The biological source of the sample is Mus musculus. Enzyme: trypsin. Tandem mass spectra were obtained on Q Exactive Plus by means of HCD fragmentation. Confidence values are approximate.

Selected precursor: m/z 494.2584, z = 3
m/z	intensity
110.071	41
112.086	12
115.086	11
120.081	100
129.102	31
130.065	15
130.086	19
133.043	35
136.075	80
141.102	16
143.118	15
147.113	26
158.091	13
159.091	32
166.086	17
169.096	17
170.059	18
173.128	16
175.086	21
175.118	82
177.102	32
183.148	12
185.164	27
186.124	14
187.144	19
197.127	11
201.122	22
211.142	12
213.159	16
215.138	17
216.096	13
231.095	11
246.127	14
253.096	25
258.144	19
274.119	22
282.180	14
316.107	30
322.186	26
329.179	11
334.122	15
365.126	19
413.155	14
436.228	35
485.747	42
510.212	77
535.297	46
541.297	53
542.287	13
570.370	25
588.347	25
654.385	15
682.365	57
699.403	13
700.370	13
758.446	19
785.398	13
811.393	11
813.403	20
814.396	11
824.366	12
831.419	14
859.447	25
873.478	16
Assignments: 175.118 (y1 +R), 322.186 (y2 +F), 436.228 (y3 +N), 535.297 (y4 +V), 682.365 (y5 +F), 542.287 (b4), 158.091 (y1-NH3), 282.180 (b2-NH3), 141.102 (b2-H2O^2), 143.118 (a1), 112.086 (Imm-R-NH3), 120.081 (Imm-F)
Match: [Carbamidomethyl]-LKENQEFVNFR
Conf.: 0.60
Next best: LK[Carbamidomethyl]ENQEFVNFR (0.10); another sequence or form (0.30)
The peaks do not settle the modification site.